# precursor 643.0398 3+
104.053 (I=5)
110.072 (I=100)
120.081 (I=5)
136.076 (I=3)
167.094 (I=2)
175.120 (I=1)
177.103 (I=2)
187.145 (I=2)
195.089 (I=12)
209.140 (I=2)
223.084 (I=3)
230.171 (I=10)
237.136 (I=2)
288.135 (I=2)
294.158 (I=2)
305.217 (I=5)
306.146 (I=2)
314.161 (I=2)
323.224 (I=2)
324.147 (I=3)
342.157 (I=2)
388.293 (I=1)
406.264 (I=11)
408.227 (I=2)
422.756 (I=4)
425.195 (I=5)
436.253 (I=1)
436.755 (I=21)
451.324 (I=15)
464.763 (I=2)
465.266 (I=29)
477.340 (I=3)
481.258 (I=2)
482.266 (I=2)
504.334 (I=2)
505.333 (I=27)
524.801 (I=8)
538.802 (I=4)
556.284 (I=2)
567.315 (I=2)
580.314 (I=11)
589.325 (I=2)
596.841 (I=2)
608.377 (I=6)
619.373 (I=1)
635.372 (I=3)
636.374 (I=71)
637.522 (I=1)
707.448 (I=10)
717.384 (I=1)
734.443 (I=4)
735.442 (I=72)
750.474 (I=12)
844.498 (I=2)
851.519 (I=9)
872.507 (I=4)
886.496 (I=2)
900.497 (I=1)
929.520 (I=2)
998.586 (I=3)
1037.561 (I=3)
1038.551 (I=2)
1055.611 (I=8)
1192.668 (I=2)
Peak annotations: 451.324 y1, 750.474 y4, 851.519 y5, 998.586 y6, 1055.611 y7, 1192.668 y8, 596.841 y8^2, 406.264 b1, 505.333 b2, 636.374 b3, 735.442 b4, 872.507 b5, 436.755 b5^2, 929.520 b6, 465.266 b6^2, 538.802 b7^2, 589.325 b8^2, 619.373 y3-H2O, 580.314 b8-H2O^2, 477.340 a2, 608.377 a3, 707.448 a4, 167.094 internal-HG-CO, 195.089 internal-HG, 209.140 internal-VH-CO, 237.136 internal-VH, 288.135 internal-GFT-H2O, 294.158 internal-VHG, 306.146 internal-GFT, 342.157 internal-HGF, 425.195 internal-MVHG, 104.053 imm. M, 110.072 imm. H, 120.081 imm. F, 305.217 whole tag
Best match: (+304.21)-TVMVHGFTLGEK(+304.21) - 99%
PTMs: a TMTpro tag on the N-terminus and a TMTpro tag on K12
Chemical formula: C75[13C]14H145N17[15N]4O23S
Precursor error: +4.2 ppm
Matched intensity: 86%
Bonds covered: 9 of 11
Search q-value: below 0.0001
From protein: Isoleucine--tRNA ligase, mitochondrial (Iars2, Q8BIJ6)
Position in protein: 650-661
Taxon: Mus musculus

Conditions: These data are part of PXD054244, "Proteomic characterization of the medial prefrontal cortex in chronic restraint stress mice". Sample: Mus musculus. Sample details: material: medial prefrontal cortex. Peptides were generated by digestion with trypsin. Which instrument? Orbitrap Fusion Lumos.